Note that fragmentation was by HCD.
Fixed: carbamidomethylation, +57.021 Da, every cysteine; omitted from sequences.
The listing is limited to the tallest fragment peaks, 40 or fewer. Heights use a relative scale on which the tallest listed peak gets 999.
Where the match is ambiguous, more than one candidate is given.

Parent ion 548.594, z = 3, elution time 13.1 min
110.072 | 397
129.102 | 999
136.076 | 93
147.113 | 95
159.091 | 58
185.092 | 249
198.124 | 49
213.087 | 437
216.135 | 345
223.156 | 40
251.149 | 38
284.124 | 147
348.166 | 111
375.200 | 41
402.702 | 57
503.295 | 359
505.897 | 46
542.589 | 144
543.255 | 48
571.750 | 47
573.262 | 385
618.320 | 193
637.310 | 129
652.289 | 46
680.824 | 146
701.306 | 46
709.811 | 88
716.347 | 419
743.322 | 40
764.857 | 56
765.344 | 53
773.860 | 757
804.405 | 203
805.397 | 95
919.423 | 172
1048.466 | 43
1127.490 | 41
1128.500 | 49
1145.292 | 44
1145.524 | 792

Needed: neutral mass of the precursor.
Take the m/z, subtract 1.00728, multiply what remains by 3, and you get 1642.760 Da.

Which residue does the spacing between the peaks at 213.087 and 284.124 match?
Gap 71.037: alanine (A), residue mass 71.037.

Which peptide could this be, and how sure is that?
PDASKPEDWDERAK [0.99]

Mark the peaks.
y1-H2O (129.10) | y1 (147.11) | immonium W (159.09) | a2 (185.09) | internal SK-H2O (198.12) | b2 (213.09) | internal SK (216.14) | b3 (284.12) | y6^2 (402.70) | y4 (503.30) | precursor-H2O^3 (542.59) | y9^2 (573.26) | y5 (618.32) | y10^2 (637.31) | y11^2 (680.82) | y12^2 (716.35) | y13-H2O^2 (764.86) | y13-NH3^2 (765.34) | y13^2 (773.86) | y6 (804.41) | y7 (919.42) | y8 (1048.47) | y9-NH3 (1128.50) | y9 (1145.52)

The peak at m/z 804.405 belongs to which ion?
The ion observed at m/z 804.405 is y6. It represents the last 6 residues (WDERAK), charge 1+.

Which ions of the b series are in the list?
b2 and b3.